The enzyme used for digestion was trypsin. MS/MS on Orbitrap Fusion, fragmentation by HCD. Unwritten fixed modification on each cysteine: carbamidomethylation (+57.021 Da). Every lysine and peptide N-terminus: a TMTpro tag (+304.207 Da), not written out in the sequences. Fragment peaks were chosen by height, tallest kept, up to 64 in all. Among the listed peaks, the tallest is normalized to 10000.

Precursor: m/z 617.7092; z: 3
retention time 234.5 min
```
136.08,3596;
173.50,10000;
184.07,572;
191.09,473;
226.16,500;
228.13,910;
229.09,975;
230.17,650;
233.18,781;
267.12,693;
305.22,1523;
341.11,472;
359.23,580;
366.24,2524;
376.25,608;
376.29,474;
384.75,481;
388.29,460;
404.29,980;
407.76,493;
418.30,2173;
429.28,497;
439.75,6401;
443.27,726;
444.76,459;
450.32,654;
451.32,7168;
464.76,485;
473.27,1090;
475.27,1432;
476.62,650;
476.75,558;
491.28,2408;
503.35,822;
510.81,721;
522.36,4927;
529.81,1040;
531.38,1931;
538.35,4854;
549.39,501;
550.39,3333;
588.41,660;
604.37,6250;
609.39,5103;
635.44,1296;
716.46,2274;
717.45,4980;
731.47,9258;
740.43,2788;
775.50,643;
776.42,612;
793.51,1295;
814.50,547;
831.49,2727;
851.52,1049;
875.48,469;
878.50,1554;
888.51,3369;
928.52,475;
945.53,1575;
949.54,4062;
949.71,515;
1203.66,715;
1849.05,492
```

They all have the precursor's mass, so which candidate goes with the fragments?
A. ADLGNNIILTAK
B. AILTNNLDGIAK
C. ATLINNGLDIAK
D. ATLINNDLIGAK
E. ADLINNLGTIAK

E, namely ADLINNLGTIAK. A count of matched b and y ions gives 5 for A, 4 for B, 4 for C, 3 for D and 10 for E.

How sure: confident, 99%
Peak identities: 451.32 (y(1)+), 522.36 (y(2)+), 635.44 (y(3)+), 793.51 (y(5)+), 376.25 (b(1)+), 491.28 (b(2)+), 604.37 (b(3)+), 717.45 (b(4)+), 831.49 (b(5)+), 945.53 (b(6)+), 775.50 (y(5)-H2O+), 473.27 (b(2)-H2O+), 305.22 (tag ion)